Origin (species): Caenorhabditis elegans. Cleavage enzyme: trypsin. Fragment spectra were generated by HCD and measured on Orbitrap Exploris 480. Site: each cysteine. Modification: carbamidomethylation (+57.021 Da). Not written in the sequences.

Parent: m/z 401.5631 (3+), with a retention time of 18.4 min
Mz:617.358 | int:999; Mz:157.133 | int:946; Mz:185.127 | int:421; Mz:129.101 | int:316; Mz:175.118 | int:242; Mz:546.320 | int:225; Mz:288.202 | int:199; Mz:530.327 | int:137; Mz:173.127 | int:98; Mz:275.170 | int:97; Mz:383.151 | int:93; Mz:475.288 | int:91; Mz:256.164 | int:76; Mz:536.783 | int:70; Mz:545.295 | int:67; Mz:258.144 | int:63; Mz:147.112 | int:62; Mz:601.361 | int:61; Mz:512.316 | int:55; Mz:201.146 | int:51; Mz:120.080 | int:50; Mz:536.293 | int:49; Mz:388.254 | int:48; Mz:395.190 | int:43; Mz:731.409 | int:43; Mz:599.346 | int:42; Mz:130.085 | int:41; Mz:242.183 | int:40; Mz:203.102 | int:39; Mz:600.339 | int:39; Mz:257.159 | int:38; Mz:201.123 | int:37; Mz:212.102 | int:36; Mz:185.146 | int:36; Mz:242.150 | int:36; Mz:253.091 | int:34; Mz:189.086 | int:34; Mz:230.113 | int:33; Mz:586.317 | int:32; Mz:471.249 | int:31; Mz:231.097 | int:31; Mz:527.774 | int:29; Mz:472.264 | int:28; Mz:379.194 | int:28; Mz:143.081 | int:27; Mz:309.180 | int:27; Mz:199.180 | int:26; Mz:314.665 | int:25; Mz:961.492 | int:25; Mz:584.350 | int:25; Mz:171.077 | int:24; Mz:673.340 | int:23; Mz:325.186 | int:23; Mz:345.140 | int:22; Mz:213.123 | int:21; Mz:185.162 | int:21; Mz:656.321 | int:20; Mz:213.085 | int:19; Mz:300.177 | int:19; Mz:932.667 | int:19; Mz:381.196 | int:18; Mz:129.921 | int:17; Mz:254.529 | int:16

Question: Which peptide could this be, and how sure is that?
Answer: LKTENSELIR, almost certain

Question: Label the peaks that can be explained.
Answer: {"175.118": "y1", "288.202": "y2", "201.146": "y3++", "530.327": "y4", "617.358": "y5", "309.180": "y5++", "731.409": "y6", "961.492": "y8", "545.295": "y9++", "242.183": "b2", "586.317": "b5", "673.340": "b6", "512.316": "y4-H2O", "599.346": "y5-H2O", "600.339": "y5-NH3", "300.177": "y5-H2O++", "536.293": "y9-H2O++", "536.783": "y9-NH3++", "656.321": "b6-NH3", "345.140": "int. TEN"}

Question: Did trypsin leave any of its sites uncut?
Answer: 1 left uncut: after K2.

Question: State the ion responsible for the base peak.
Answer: It is y5 at m/z 617.358: the last 5 residues (SELIR), charge 1+.

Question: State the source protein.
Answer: Dynactin subunit 1 (dnc-1, E2JKZ0), residues 501 to 510.